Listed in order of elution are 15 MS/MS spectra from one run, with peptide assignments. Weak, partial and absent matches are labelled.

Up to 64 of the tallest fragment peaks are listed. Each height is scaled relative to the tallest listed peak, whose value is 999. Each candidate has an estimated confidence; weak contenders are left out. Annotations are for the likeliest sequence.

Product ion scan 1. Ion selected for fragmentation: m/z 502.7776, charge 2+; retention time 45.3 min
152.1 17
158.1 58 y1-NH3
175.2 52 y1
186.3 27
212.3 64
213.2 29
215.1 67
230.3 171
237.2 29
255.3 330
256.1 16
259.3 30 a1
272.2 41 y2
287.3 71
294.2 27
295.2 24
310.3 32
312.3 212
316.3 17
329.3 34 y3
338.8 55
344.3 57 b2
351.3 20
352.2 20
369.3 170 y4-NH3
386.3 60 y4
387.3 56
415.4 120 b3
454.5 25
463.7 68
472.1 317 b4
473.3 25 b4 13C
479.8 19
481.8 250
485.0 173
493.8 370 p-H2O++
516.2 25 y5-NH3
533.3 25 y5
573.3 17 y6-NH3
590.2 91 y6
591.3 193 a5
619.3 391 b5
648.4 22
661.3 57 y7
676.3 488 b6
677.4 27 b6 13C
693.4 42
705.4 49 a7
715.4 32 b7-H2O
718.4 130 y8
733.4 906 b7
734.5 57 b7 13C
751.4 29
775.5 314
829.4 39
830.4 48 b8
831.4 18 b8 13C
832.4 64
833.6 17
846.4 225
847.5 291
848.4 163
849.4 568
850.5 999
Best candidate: (tmt)-GGAGFGGPR [very strong, 99%]
Molecular formula: C41[13C]4H70N13[15N]O12; Backbone bonds with an ion: 8 of 8; Protein match: Small ribosomal subunit protein uS5 (PAPYR_3438, A0ABQ9YN29); Protein positions: 12-20; Neutral mass: 1003.541 Da; Stretches of unproven order: none

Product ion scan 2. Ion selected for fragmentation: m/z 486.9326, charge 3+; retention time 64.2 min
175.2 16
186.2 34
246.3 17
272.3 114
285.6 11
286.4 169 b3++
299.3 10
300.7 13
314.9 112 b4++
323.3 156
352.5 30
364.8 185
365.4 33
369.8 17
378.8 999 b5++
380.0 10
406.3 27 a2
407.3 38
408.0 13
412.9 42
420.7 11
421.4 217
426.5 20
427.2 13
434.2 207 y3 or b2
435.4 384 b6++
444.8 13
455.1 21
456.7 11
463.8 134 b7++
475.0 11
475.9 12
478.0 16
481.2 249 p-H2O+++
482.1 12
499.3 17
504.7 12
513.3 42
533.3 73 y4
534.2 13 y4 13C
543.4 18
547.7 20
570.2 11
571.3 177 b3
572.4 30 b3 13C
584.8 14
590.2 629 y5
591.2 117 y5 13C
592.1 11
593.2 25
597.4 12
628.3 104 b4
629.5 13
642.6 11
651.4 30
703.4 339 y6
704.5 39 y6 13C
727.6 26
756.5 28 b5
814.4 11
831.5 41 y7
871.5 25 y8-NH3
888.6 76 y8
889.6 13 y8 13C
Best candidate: (tmt)-GFHGQIGVC(cam)VR [very strong, 99%]
Molecular formula: C61[13C]4H104N19[15N]O16S; Backbone bonds with an ion: 5 of 10; Neutral mass: 1457.776 Da; Stretches of unproven order: G1-H3, V8-R11

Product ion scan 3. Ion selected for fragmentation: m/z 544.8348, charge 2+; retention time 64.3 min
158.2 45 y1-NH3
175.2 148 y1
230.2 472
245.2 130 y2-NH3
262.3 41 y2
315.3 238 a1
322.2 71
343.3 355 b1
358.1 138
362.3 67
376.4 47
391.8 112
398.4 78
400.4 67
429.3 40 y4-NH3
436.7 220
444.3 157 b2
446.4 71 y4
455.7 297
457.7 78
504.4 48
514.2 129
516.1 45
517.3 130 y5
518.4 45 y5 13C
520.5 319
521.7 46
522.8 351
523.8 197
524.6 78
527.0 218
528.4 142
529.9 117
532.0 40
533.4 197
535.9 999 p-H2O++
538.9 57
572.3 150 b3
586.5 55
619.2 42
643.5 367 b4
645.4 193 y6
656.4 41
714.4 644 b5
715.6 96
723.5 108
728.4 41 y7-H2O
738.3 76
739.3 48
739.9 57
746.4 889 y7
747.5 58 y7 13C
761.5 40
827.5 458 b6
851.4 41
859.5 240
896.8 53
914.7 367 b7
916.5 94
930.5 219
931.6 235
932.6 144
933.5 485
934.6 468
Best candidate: (tmt)-ITQAALSR [very strong, 99%]
Molecular formula: C44[13C]4H86N13[15N]O14; Backbone bonds with an ion: 7 of 7; Protein match: C2H2-type domain-containing protein (PAPYR_4384, A0ABQ8UMF1); Protein positions: 26-33; Neutral mass: 1087.655 Da; Stretches of unproven order: none

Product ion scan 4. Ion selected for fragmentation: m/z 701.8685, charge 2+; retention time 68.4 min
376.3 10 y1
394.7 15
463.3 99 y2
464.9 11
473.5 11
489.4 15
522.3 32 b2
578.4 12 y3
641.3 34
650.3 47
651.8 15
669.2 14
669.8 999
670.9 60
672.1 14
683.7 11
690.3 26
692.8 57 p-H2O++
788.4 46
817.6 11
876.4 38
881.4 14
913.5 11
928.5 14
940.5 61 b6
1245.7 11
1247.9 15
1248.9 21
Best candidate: (tmt)-YEGM(ox)VDSK(tmt) [strong, 90%]
Molecular formula: C55[13C]8H101N11[15N]2O20S; Backbone bonds with an ion: 4 of 7; Protein match: 60S ribosomal protein L17 (PAPYR_9560, A0ABQ8UDM6); Protein positions: 12-19; Neutral mass: 1401.722 Da; Stretches of unproven order: Y1-E2, G3-V5

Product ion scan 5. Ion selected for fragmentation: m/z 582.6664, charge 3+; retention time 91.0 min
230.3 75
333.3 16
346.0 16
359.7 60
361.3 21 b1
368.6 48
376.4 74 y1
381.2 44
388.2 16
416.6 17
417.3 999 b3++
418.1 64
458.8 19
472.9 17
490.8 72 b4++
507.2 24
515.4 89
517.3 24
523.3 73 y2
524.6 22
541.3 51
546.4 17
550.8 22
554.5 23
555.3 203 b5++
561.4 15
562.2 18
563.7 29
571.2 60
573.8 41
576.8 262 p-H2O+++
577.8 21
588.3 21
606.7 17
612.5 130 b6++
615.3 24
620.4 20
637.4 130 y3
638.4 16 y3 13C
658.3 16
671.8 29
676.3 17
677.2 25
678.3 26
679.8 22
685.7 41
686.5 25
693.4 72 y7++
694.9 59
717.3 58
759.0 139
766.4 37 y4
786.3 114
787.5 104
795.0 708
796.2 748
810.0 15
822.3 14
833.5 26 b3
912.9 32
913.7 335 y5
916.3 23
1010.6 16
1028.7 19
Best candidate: (tmt)-MK(tmt)DFENFK(tmt) [very strong, 99%]
Molecular formula: C72[13C]12H131N14[15N]3O20S; Backbone bonds with an ion: 6 of 7; Protein match: Alpha-actinin A (PAPYR_10900, A0ABQ8U4V7); Protein positions: 291-298; Neutral mass: 1744.977 Da; Stretches of unproven order: K2-D3

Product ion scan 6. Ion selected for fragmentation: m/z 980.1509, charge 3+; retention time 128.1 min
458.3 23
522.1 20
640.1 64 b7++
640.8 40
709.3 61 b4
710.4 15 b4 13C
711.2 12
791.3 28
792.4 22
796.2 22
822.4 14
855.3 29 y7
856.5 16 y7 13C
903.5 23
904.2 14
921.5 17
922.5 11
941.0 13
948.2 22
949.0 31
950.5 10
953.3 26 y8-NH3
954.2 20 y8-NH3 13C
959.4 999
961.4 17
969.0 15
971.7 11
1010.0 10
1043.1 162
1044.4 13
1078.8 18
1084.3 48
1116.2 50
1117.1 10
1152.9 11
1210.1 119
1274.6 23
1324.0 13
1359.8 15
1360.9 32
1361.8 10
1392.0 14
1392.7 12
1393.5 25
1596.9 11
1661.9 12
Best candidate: (tmt)-GC(cam)FDLVK(tmt)PTLSEYDAFDEAM(ox)R [strong, 90%]
Molecular formula: C124[13C]8H202N28[15N]2O41S2; Backbone bonds with an ion: 3 of 20; Protein match: dihydropyrimidine dehydrogenase (NADP(+)) (PAPYR_7651, A0ABQ8UI72); Protein positions: 57-77; Neutral mass: 2937.431 Da; Stretches of unproven order: G1-D4, L5-K7, P8-D14, A15-R21

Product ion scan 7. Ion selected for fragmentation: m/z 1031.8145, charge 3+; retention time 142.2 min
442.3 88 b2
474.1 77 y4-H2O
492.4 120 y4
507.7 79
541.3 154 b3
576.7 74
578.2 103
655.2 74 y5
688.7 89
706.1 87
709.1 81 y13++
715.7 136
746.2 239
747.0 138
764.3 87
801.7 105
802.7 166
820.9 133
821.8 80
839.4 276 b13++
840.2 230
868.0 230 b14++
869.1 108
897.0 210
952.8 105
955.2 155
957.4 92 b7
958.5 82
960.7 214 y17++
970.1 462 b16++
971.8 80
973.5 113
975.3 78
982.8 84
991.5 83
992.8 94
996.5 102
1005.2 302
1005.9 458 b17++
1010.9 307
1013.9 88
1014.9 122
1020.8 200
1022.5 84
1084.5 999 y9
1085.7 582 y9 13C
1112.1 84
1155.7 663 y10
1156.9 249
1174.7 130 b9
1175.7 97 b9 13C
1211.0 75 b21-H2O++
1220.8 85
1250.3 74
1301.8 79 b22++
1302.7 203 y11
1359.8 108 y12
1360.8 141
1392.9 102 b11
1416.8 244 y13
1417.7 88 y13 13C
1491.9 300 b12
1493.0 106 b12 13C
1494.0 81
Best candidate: (tmt)-LVVANAC(cam)GC(cam)SMVWGGFAPTC(cam)AYTTDR [very strong, 99%]
Molecular formula: C130[13C]4H206N35[15N]O40S4; Backbone bonds with an ion: 13 of 25; Protein match: Pyruvate:ferredoxin oxidoreductase (PAPYR_12211, A0ABQ8U3W5); Protein positions: 1556-1581; Neutral mass: 3092.422 Da; Stretches of unproven order: L1-V2, A4-C7, G8-C9, S10-M11, P18-A21, T23-R26

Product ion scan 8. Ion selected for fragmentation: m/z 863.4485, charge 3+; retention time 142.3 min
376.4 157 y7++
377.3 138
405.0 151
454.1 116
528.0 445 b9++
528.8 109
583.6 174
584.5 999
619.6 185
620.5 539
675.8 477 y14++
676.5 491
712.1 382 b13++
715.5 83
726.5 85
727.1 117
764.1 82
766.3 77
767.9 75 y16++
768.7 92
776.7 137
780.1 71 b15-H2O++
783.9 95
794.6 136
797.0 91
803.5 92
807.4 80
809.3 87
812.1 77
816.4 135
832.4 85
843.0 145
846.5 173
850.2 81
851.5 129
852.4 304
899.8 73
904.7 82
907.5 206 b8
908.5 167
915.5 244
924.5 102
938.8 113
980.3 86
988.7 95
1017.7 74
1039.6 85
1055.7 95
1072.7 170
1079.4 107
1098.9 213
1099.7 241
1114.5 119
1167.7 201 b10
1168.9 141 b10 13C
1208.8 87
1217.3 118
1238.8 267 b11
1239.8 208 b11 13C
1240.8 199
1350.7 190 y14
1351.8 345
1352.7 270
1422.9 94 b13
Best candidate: (tmt)-GAQGPPAVFLAPSPGGGFVSAMGMR [strong, 90%]
Molecular formula: C113[13C]4H183N30[15N]O31S2; Backbone bonds with an ion: 6 of 24; Protein match: Uncharacterized protein (PAPYR_5637, A0ABQ8UMV8); Protein positions: 409-433; Neutral mass: 2587.324 Da; Stretches of unproven order: G1-V8, P12-S13, P14-F18, V19-R25

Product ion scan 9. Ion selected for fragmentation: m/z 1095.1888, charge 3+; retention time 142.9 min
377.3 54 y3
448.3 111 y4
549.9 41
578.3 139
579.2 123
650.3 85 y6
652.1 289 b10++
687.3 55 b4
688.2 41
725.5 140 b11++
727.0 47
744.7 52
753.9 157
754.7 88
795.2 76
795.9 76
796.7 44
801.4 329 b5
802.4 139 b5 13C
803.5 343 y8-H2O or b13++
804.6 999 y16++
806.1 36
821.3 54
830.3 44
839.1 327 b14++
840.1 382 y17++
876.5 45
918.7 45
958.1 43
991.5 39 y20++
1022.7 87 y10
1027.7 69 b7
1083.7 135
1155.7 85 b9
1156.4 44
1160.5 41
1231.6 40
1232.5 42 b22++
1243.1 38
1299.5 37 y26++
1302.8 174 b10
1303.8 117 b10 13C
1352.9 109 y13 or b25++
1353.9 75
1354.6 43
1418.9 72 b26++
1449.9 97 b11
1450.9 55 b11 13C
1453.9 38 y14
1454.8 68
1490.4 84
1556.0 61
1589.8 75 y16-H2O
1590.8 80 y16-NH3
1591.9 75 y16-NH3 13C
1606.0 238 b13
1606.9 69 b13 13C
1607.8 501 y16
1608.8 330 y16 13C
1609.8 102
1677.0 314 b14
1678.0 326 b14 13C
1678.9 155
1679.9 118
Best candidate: (tmt)-LC(cam)ALNPEAGFFGVAPGTSNESNGNAMAAMR [very strong, 99%]
Molecular formula: C136[13C]4H220N39[15N]O45S3; Backbone bonds with an ion: 14 of 29; Protein match: phosphoenolpyruvate carboxykinase (GTP) (PAPYR_1883, A0ABQ8UUK3); Protein positions: 384-413; Neutral mass: 3282.545 Da; Stretches of unproven order: L1-L4, P6-E7, A8-G9, G12-V13, P15-G16, T17-E20, S21-N22, G23-N24, A25-M26, A28-R30

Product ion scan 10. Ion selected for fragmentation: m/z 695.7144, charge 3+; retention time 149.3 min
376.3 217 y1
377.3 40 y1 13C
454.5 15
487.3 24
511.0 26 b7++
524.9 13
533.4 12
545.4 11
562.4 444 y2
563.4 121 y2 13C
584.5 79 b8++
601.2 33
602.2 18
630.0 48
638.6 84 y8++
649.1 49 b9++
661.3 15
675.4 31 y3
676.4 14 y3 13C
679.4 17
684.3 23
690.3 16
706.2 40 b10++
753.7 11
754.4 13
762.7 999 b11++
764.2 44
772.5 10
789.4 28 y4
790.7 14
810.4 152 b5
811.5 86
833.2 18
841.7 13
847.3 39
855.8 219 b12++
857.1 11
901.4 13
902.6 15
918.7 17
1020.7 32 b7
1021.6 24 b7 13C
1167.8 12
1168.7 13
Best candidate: (tmt)-AYQSMPLFENLWK(tmt) [very strong, 99%]
Molecular formula: C93[13C]8H151N19[15N]2O24S; Backbone bonds with an ion: 7 of 12; Protein match: Glycosyl group 1 family protein (PAPYR_8754, A0ABQ8UA14); Protein positions: 1485-1497; Neutral mass: 2084.121 Da; Stretches of unproven order: A1-M5, P6-L7

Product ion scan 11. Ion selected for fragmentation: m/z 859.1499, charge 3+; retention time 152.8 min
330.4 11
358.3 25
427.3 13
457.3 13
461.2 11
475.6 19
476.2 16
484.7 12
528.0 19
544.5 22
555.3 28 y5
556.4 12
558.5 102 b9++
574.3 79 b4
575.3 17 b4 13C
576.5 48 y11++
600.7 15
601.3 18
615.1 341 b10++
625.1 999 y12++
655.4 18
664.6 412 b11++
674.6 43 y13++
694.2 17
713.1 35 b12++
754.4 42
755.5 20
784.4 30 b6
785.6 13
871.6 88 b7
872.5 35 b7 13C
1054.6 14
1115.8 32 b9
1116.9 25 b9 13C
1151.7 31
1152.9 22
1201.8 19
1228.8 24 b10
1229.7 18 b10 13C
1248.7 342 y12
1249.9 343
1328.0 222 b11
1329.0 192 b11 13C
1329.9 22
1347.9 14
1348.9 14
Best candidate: (tmt)-SGSLPLSPFIVPPPASEDPIAVR [strong, 90%]
Molecular formula: C116[13C]4H192N27[15N]O34; Backbone bonds with an ion: 8 of 22; Protein match: Uncharacterized protein (PAPYR_10654, A0ABQ8U5H4); Protein positions: 599-621; Neutral mass: 2574.428 Da; Stretches of unproven order: S1-L4, P5-L6, P8-F9, P13-D18, P19-R23

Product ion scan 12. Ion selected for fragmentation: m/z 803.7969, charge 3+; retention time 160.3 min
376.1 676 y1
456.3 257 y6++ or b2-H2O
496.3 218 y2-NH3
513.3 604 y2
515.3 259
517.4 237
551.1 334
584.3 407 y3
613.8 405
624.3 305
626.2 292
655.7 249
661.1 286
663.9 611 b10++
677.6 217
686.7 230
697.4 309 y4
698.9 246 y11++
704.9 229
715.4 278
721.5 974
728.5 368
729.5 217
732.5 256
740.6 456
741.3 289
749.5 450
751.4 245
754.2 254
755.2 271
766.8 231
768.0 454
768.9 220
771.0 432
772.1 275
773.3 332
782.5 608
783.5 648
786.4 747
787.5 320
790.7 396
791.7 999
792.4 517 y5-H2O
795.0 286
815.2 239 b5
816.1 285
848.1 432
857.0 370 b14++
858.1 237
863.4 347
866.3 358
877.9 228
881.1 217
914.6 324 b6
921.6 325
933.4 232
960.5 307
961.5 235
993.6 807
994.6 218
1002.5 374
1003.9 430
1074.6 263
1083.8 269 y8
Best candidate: (tmt)-DEIIDVVNQATATLLAHK(tmt) [strong, 90%]
Molecular formula: C101[13C]8H183N25[15N]2O33; Backbone bonds with an ion: 8 of 17; Neutral mass: 2408.369 Da; Stretches of unproven order: D1-D5, N8-A10, T11-L14

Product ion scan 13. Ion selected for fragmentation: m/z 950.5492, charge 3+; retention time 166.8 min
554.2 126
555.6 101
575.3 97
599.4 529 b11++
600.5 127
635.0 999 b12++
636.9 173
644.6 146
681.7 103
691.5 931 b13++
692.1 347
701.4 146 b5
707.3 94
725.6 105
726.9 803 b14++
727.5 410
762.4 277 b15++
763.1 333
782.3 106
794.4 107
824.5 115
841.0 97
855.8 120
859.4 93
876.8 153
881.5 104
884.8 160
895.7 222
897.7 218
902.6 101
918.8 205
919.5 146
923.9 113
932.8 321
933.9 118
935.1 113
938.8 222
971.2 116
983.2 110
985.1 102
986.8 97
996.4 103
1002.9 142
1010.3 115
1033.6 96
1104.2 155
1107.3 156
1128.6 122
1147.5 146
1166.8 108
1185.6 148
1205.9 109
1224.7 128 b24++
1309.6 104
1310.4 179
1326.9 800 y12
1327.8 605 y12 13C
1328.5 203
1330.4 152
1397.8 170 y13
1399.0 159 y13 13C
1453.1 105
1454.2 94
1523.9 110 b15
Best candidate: (tmt)-ASIVTPAASVAAIAAPSGQTLVELLNR [weak, 60%]; or none of these [weak, 40%]
Neutral mass: 2848.626 Da

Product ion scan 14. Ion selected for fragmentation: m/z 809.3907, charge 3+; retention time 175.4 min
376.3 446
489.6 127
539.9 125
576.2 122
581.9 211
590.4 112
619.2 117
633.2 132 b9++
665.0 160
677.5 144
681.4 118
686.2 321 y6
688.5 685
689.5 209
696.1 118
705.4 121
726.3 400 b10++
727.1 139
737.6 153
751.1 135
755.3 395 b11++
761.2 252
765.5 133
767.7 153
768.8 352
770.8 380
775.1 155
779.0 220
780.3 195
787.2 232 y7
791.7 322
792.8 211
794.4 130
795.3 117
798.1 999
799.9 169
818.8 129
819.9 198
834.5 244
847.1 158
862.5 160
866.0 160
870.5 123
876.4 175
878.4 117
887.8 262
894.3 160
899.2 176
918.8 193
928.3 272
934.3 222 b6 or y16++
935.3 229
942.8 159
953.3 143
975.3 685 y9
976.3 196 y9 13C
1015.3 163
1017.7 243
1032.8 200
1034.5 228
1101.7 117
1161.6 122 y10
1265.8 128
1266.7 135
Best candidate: (tmt)-DVDLFDPSFWGMTPVEADR [strong, 90%]
Molecular formula: C107[13C]4H161N24[15N]O34S; Backbone bonds with an ion: 5 of 18; Protein match: 6-deoxyerythronolide-B synthase EryA1 (PAPYR_2110, A0ABQ8UUU9); Protein positions: 2494-2512; Neutral mass: 2425.150 Da; Stretches of unproven order: D1-F9, P14-R19

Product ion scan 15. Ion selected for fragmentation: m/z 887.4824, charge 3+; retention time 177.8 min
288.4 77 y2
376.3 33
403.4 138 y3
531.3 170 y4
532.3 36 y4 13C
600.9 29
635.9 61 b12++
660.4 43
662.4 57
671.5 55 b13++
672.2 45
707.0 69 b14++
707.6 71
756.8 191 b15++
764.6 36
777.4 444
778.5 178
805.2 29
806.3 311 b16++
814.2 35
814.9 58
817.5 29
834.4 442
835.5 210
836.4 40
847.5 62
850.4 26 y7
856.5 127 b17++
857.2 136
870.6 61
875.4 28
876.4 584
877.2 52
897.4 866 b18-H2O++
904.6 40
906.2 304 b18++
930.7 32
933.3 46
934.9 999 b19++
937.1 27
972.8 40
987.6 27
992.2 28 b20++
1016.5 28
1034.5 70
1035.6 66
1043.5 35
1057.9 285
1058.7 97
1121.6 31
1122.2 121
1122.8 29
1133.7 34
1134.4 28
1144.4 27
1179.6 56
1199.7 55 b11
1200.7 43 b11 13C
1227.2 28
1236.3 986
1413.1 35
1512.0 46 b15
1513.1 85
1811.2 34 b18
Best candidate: (tmt)-MTLGLGAIGGVAAAVVTVGDM(ox)QDIR [strong, 90%]
Molecular formula: C111[13C]4H199N30[15N]O36S2; Backbone bonds with an ion: 13 of 24; Protein match: DOMON domain-containing protein (PAPYR_83, A0ABQ8UWN4); Protein positions: 76-100; Neutral mass: 2659.425 Da; Stretches of unproven order: M1-V11, I24-R25

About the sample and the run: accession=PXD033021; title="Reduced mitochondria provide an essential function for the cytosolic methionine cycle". organism=Paratrimastix pyriformis. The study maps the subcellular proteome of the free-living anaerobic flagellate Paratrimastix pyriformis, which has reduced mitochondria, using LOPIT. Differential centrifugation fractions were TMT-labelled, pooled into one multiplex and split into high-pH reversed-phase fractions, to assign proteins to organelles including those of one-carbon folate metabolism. Protein cleavage by trypsin. Acquired on Orbitrap Fusion with CID. MS2 resolution: low (0.5 m/z tolerance).